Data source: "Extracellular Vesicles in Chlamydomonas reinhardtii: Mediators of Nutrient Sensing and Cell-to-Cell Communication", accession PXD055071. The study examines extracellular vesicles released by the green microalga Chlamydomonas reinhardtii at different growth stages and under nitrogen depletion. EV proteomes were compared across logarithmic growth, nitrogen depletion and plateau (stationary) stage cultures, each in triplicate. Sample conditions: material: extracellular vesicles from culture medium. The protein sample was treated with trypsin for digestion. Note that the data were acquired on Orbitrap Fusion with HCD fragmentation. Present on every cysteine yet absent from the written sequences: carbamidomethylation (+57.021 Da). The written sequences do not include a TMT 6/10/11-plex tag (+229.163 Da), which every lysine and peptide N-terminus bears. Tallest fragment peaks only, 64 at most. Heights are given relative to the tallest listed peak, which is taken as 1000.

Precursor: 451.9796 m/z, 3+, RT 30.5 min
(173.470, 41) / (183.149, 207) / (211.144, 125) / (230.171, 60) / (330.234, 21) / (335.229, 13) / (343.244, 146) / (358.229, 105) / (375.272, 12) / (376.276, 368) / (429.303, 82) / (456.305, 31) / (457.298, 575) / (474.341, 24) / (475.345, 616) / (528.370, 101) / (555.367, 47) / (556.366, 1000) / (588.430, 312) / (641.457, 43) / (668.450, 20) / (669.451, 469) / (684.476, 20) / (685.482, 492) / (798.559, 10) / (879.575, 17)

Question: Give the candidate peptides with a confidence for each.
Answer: GAVVLPLVK
Assignment confidence: 99%

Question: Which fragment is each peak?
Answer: 556.366 is b4, 475.345 is y2, 457.298 is b3, 685.482 is y4, 669.451 is b5, 376.276 is y1, 588.430 is y3, 183.149 is internal LP-CO, 343.244 is y4 2+, 211.144 is internal LP, 358.229 is b2, 528.370 is a4, 429.303 is a3, 230.171 is tag ion, 641.457 is a5, 330.234 is a2, 668.450 is y4-NH3, 798.559 is y5

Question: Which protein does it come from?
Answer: 60S ribosomal protein L13 (CHLRE_14g630100v5, A8IUV7), residues 151 to 159.

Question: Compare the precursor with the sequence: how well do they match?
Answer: Computed m/z 451.9793, giving +0.6 ppm error.

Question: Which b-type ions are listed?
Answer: b2, b3, b4 and b5.